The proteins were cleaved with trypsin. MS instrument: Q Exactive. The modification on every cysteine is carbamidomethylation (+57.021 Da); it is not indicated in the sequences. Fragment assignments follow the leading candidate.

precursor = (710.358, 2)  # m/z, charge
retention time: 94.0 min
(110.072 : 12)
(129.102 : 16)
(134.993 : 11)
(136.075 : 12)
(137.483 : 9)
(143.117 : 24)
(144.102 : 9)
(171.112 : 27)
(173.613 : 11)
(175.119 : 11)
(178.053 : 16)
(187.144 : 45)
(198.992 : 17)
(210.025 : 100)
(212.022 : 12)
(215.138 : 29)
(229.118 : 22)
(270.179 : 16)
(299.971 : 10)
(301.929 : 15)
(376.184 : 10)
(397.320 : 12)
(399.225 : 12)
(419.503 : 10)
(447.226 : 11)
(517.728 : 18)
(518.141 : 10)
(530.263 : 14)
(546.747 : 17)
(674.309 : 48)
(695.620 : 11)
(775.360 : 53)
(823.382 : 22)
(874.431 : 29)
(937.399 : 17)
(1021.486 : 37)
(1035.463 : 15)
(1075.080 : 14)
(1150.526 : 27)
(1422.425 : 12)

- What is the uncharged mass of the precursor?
  M = (m/z − 1.00728) × 2 = 1418.701 Da.

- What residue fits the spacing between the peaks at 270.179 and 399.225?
  gap=129.046; residue=glutamate (E); residue mass=129.043

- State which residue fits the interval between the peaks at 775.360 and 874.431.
  gap=99.071; residue=valine (V); residue mass=99.068

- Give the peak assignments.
  143.117 (a2), 171.112 (b2), 175.119 (y1), 270.179 (b3), 376.184 (VEF internal), 399.225 (b4), 674.309 (y6), 775.360 (y7), 874.431 (y8), 1021.486 (y9), 1150.526 (y10)

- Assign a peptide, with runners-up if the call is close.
  AVVEFVTPEDASR 0.99

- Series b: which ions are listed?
  b2, b3 and b4.

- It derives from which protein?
  Putative MRB1-associated protein (C3747_19g258, A0A2V2XA66, Trypanosoma cruzi), residues 257 to 269 (not unique: other genes encoding it, 2).

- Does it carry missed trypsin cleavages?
  The peptide contains none.